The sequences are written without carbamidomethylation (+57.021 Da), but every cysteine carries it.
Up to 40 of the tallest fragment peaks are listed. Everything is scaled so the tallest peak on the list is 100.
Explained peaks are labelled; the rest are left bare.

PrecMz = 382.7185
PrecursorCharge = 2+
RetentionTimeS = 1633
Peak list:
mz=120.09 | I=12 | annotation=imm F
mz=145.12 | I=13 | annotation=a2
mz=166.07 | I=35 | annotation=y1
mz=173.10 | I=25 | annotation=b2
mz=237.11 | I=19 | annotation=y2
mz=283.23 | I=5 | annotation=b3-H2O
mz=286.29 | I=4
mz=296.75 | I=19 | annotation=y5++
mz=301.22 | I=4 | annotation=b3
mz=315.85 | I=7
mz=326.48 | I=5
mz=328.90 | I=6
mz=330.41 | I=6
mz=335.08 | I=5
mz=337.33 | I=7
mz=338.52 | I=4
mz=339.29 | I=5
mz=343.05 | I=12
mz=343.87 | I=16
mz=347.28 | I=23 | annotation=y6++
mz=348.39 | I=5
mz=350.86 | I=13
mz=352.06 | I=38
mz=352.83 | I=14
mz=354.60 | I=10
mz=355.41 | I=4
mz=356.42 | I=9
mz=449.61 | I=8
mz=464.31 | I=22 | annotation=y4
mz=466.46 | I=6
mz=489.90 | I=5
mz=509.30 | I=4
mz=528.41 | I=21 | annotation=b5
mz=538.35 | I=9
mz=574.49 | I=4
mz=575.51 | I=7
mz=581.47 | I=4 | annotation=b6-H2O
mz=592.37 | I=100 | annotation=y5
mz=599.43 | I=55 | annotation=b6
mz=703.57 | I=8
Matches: {"ATQKVAF": 0.98}
PTMs: none; Theoretical neutral mass: 763.4228 Da; Precursor error: -0.5 ppm; Matched intensity: 62%; Bonds covered: 5 of 6; Termini: one end was not made by the enzyme

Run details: Species listed for the study: Mus musculus and Rattus norvegicus. Sample details: material: brain membrane fraction; genotype: HA-NLGN1 knock-in; treatment: affinity purification with anti-HA-NLGN1; method: Orbitrap Elite, CID top10. Peptides were generated by digestion with trypsin. MS2 resolution: low (0.5 m/z tolerance).